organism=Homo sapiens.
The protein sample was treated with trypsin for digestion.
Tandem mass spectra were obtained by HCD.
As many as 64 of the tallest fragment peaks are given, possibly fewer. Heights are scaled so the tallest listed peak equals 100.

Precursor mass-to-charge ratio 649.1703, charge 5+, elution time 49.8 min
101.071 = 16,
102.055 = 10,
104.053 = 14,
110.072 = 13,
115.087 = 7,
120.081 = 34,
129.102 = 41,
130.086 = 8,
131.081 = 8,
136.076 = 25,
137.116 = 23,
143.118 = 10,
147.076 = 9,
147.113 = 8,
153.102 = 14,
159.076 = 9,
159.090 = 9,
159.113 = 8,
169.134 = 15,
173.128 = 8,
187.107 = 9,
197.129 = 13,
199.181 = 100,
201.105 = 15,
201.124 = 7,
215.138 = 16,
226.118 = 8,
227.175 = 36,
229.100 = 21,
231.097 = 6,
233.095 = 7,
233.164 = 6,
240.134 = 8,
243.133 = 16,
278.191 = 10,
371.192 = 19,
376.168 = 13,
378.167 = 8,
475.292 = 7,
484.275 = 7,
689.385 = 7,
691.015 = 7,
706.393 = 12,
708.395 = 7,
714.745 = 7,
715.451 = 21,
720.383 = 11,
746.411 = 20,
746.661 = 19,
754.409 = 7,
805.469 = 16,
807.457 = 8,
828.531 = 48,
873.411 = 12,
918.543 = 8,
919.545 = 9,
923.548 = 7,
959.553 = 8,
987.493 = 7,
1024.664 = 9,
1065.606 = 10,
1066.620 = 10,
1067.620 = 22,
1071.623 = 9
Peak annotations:
- 101.071: immonium Q
- 102.055: immonium E
- 104.053: immonium M
- 110.072: immonium H
- 129.102: y1-H2O
- 130.086: y1-NH3
- 147.113: y1
- 199.181: a2
- 227.175: b2
- 371.192: int. LEQ
- 484.275: int. ILEQ
- 714.745: y19 3+
- 715.451: y6
- 828.531: y7
- 923.548: y16 2+
- 1071.623: y19 2+
Best match: LILEQMQKDPQALSEHLKNPVIAQKIQK with an M+1 precursor - 0.90
Mods: none; Calculated mass: 3239.8064 Da; Bonds covered: 6 of 27; Species: Homo sapiens; Neutral mass: 3240.815 Da (M+1 peak); Residues the ladder does not order: L3-D9, P10-A12, L13-V21, A23-Q27